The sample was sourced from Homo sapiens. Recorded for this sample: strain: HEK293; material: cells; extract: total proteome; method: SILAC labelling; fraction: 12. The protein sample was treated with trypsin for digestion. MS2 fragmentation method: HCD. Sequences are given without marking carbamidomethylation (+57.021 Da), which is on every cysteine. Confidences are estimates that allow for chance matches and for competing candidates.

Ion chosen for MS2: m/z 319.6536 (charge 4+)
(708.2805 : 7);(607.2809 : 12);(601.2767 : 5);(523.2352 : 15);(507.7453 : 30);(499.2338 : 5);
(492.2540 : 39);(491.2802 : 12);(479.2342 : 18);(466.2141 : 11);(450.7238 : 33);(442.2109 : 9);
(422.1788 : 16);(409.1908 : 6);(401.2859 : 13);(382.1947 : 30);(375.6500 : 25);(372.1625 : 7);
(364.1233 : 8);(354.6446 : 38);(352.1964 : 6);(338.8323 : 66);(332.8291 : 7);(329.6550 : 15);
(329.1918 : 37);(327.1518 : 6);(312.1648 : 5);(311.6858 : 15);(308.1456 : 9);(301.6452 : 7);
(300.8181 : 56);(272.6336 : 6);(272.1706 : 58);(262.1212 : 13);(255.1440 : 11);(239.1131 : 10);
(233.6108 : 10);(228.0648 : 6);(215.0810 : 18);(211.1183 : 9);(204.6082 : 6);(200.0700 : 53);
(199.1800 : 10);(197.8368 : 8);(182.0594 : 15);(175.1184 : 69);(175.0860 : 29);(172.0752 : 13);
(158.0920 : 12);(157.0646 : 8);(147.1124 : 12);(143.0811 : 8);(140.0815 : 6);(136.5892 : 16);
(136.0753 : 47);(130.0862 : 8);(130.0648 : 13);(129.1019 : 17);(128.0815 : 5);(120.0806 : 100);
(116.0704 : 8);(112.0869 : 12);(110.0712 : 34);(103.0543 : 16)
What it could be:
1) NFGGHRDYGPR: near certain
Chemical formula: C55H78N20O16; Theoretical neutral mass: 1274.5905 Da; From protein: TATA-binding protein-associated factor 2N (TAF15, Q92804); Location: 211-221; Measured neutral mass: 1274.585 Da
What each peak is: immonium F (120.0806) | y1 (175.1184) | y9+++ (338.8323) | y2 (272.1706) | y7+++ (300.8181) | immonium Y (136.0753) | y4 (492.2540) | y3 (329.1918) | immonium H (110.0712) | y7++ (450.7238) | y6++ (382.1947) | y9++ (507.7453) | y8++ (479.2342) | y2++ (136.5892) | immonium R-NH3 (112.0869) | y5 (607.2809) | y1-NH3 (158.0920) | y2-NH3 (255.1440) | internal GHRD (466.2141) | y7-NH3++ (442.2109) | internal HRD (409.1908) | y3-NH3 (312.1648) | y9-NH3++ (499.2338)